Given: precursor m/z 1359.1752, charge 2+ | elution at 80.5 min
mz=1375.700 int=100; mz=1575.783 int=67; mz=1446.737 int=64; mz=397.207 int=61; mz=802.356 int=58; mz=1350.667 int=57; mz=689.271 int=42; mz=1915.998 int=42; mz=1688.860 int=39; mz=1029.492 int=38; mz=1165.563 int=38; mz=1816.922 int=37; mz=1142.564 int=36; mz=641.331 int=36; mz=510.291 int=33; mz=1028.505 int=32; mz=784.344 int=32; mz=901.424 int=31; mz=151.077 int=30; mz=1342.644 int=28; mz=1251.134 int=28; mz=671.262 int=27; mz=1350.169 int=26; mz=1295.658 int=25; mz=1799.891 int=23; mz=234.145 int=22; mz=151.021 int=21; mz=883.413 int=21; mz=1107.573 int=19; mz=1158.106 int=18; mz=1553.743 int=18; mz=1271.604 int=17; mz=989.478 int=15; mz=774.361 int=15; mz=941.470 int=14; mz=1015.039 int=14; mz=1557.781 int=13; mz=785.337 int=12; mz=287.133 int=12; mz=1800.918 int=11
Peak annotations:
y2 +SK: 234.15
y3 +Y: 397.21
y4 +L: 510.29
y5 +M: 641.33
y8 +SNV: 941.47
y9 +S: 1028.51
y10 +H: 1165.56
y12 +PI: 1375.70
y13 +A: 1446.74
y14 +E: 1575.78
y15 +I: 1688.86
y16 +Q: 1816.92
y17 +V: 1916.00
y18^2+ +I: 1015.04
y20^2+ +GQ: 1107.57
y21^2+ +T: 1158.11
y23^2+ +GE: 1251.13
b7: 689.27
b8 +I: 802.36
b9 +V: 901.42
b10 +Q: 1029.49
b11 +I: 1142.56
b12 +E: 1271.60
b13 +A: 1342.64
b19^2+: 989.48
y14-H2O: 1557.78
y16-NH3: 1799.89
b7-H2O: 671.26
b8-H2O: 784.34
b8-NH3: 785.34
b9-H2O: 883.41
a8: 774.36
prec-H2O^2+: 1350.17
prec-NH3^2+: 1350.67
internal TGQ: 287.13
Suggested sequence: SEGETGQIVQIEAPIHSSNVMLYSK
Conf.: confident, 99%
Mods: none | Calculated monoisotopic mass: 2716.3378 Da | Share of listed intensity explained: 92% | Cleavages seen: 18 of 24 | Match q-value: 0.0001 | Stretches of unproven order: S1-E2, G3-E4, G6-Q7, P14-I15, S18-N19, S24-K25

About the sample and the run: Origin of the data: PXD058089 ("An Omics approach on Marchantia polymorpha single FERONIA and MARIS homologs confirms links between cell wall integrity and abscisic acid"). Biological source: Marchantia polymorpha. Sample details: run type: fraction series; material: thallus with rhizoids; pooled conditions: Tak-1, Tak-2, Mpfer-1, Mpmri-1; extract: strong cation exchange fractionation; fraction: SCX fraction 7. Digestion: trypsin. Tandem mass spectra were obtained on Q Exactive Plus by means of HCD fragmentation.